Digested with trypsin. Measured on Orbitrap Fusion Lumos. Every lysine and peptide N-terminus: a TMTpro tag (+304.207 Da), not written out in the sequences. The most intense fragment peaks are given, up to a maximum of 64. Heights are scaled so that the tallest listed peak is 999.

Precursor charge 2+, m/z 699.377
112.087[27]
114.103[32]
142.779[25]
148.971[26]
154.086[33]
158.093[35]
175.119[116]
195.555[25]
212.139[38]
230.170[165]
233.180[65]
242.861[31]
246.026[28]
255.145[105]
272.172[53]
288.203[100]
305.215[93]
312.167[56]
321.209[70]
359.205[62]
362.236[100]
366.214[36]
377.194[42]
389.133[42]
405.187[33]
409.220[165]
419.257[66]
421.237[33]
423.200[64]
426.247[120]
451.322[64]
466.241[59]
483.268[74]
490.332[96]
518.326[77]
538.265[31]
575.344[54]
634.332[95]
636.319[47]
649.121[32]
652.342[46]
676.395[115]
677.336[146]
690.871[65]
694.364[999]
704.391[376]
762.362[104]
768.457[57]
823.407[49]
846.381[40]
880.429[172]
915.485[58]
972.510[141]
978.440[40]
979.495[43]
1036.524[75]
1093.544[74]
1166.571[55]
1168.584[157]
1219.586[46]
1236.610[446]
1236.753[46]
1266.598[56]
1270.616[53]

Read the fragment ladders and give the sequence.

Neutral precursor mass: 1396.739 Da, from m/z 699.377 at charge 2+.

Starting from water plus a proton (19.018), the y series reads from the C-terminus:
y1 175.119: +156.101 = R
y2 272.172: +97.053 = P
y4 426.247: +154.075 = maybe G + P; order not shown
y5 483.268: +57.021 = G
y? 694.364: +211.096 = maybe N + P; order not shown
y? 823.407: +129.043 = E
y? 880.429: +57.022 = G
y? 979.495: +99.066 = V
y? 1036.524: +57.029 = G
From the final y ion to the full peptide (MH+): 361.22 = G with the terminal +304.21

b series from the N-terminal end, starting value H+ (1.007):
b1 362.236: +361.229 = G with the terminal +304.21
b2 419.257: +57.021 = G
b3 518.326: +99.069 = V
b4 575.344: +57.018 = G
b5 704.391: +129.047 = E
b? 915.485: +211.094 = maybe N + P; order not shown
b? 972.510: +57.025 = G

Combined: GGVGE<211.094>G<154.075>PR. These steps give only the mass of each gap.

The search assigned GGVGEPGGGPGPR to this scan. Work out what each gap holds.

PGG accounts for the 211.094 gap (calc. 211.096).
PG accounts for the 154.075 gap (calc. 154.074).
Calculated mass 1396.738 Da; observed 1396.739 Da.

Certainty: very strong, 99%
Interpreted peaks: 112.087 [immonium R-NH3], 158.093 [y1-NH3], 175.119 [y1], 255.145 [y2-NH3], 272.172 [y2], 305.215 [whole tag], 312.167 [y3-NH3], 362.236 [b1], 409.220 [y4-NH3], 419.257 [b2], 423.200 [internal-PGGGPG], 426.247 [y4], 466.241 [y5-NH3], 483.268 [y5], 490.332 [a3], 518.326 [b3], 575.344 [b4], 676.395 [a5], 677.336 [y8-NH3], 694.364 [y8], 704.391 [b5], 823.407 [y9], 880.429 [y10], 915.485 [b8], 972.510 [b9], 979.495 [y11], 1036.524 [y12]